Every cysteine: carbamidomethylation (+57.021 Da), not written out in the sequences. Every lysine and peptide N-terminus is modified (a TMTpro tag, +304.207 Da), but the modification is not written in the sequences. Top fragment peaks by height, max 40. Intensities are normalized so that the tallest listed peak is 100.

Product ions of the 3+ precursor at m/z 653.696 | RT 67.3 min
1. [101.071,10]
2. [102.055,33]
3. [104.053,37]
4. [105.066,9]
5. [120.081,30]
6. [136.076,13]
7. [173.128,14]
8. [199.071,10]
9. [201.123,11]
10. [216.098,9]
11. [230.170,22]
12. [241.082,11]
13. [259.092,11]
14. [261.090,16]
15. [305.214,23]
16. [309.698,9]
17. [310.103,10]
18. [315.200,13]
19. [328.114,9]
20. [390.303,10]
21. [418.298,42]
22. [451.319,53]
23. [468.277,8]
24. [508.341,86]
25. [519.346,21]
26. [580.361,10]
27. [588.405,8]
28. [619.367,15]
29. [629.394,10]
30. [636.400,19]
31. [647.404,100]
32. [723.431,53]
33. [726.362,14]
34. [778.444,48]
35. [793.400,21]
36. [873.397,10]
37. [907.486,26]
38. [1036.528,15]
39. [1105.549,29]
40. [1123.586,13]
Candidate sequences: {"ITQMEESISQGK": "high, 99%"}
Modified residues: only the fixed ones
Chemical formula: C71[13C]14H145N17[15N]4O28S
Calculated monoisotopic mass: 1958.0640 Da
Explained intensity: 77%
Bond coverage: 10 of 11
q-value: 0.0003
Residues the ladder does not order: S7-I8
Peak identities:
101.071: immonium Q
102.055: immonium E
104.053: immonium M
173.128: SI-CO internal
201.123: SI internal
216.098: SQ internal
241.082: EE-H2O internal
259.092: EE internal
261.090: ME internal
305.214: tag ion
390.303: a_1+
418.298: b_1+
451.319: y_1+
508.341: y_2+
519.346: b_2+
619.367: y_3-NH3+
629.394: b_3-H2O+
636.400: y_3+
647.404: b_3+
723.431: y_4+
778.444: b_4+
907.486: b_5+
1036.528: b_6+
1105.549: b_7-H2O+

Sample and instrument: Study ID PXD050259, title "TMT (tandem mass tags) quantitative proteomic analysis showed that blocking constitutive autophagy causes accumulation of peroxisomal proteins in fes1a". The specimen is from Arabidopsis thaliana. Conditions of this sample: material: seedlings; medium: MS solid medium. The proteins underwent trypsin digestion. Data were collected with HCD fragmentation on Q Exactive HF.